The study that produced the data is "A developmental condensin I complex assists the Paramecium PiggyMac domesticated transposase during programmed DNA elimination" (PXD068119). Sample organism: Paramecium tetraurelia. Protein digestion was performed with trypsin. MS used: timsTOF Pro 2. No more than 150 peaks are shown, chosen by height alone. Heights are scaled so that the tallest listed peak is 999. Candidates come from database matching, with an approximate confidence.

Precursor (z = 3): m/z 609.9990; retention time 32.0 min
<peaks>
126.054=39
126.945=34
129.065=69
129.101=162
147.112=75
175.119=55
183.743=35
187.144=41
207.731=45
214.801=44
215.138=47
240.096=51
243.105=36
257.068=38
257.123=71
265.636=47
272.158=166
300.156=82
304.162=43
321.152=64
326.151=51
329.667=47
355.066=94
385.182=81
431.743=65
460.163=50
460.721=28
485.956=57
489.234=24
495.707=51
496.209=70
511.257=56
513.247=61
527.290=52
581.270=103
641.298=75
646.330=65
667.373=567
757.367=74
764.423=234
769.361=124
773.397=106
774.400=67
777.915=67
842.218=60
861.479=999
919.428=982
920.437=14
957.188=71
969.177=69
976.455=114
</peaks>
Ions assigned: y1 +K (147.112); y7 (667.373); y8 +P (764.423); y9 +P (861.479); b2 +QQ (257.123); b3 +Q (385.182); b5 +QQ (641.298); b6 +Q (769.361); y1-18 (129.101); y15-17(2+) (777.915); b2-17 (240.096); b4-17 (496.209)
Peptide matches:
- QQQQQQVVPPPPAPSAK | 0.90
Mods: none; Molecular formula: C80H130N24O25; Monoisotopic mass: 1826.9639 Da; Precursor mass error: +6.2 ppm; Intensity explained: 44%; Backbone bonds with an ion: 8 of 16